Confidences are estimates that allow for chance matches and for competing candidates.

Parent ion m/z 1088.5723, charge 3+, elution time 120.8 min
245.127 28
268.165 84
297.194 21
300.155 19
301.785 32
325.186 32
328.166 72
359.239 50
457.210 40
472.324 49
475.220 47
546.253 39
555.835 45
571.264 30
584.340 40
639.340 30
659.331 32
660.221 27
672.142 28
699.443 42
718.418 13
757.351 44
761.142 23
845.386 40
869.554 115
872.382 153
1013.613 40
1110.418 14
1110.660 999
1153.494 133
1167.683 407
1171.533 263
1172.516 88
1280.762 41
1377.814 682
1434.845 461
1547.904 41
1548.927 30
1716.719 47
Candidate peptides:
1. LVGDGEWDPTTPFTEAIGPLGPGSGINILALR	fairly high, 90%
Mods: none
Molecular formula: C148H231N37O46
Monoisotopic mass: 3262.6874 Da
Precursor error: +2.4 ppm
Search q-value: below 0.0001
Protein: Sugar phosphate phosphatase (SMACR_08203, A0A8S8ZD29)
Position in protein: 399-430
Order not shown by the fragments: L1-E6, P9-T11, P12-A16, G23-S24, G25-I26, N27-I28, A30-R32
Identified fragments: [(359.239, "y3+ +ALR"), (472.324, "y4+ +L"), (699.443, "y6+ +NI"), (869.554, "y8+ +GI"), (1013.613, "y10+ +GS"), (1110.660, "y11+ +P"), (555.835, "y11++"), (1167.683, "y12+ +G"), (584.340, "y12++"), (1280.762, "y13+ +L"), (1377.814, "y14+ +P"), (1434.845, "y15+ +G"), (1547.904, "y16+ +I"), (571.264, "b6+"), (757.351, "b7+ +W"), (872.382, "b8+ +D"), (1171.533, "b11+ +PTT"), (245.127, "internal PF"), (268.165, "internal IGP"), (300.155, "internal PTT"), (325.186, "internal GPLG"), (475.220, "internal PFTE"), (546.253, "internal PFTEA")]

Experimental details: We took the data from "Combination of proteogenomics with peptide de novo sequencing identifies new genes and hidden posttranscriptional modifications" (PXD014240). Species sampled: Sordaria macrospora. The sample: strain: R19027 (wild type); genotype: wild type; genome: PRJNA391581; material: mycelium; time: 7 days; medium: BMM liquid medium; method: trypsin digestion, pH 8. Proteolytic enzyme: trypsin.